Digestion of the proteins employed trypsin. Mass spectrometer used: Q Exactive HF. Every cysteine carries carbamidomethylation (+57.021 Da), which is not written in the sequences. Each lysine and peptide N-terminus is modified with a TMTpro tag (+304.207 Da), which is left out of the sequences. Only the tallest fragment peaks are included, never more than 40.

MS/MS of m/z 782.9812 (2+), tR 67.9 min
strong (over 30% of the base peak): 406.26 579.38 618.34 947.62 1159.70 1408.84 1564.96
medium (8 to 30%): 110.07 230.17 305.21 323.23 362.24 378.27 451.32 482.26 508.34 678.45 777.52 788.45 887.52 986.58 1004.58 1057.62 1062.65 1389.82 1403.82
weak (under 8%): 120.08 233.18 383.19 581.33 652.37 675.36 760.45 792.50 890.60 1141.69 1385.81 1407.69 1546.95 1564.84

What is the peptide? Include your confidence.
TPN(+0.98)GIVVAGK (99%)

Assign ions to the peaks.
451.32 = y1, 508.34 = y2, 579.38 = y3, 678.45 = y4, 777.52 = y5, 890.60 = y6, 947.62 = y7, 1062.65 = y8, 1159.70 = y9, 406.26 = b1, 618.34 = b3, 675.36 = b4, 788.45 = b5, 887.52 = b6, 986.58 = b7, 1057.62 = b8, 378.27 = a1, 760.45 = a5, 1564.96 = precursor, 383.19 = int PN(+0.98)GI, 482.26 = int PN(+0.98)GIV, 581.33 = int PN(+0.98)GIVV, 305.21 = intact tag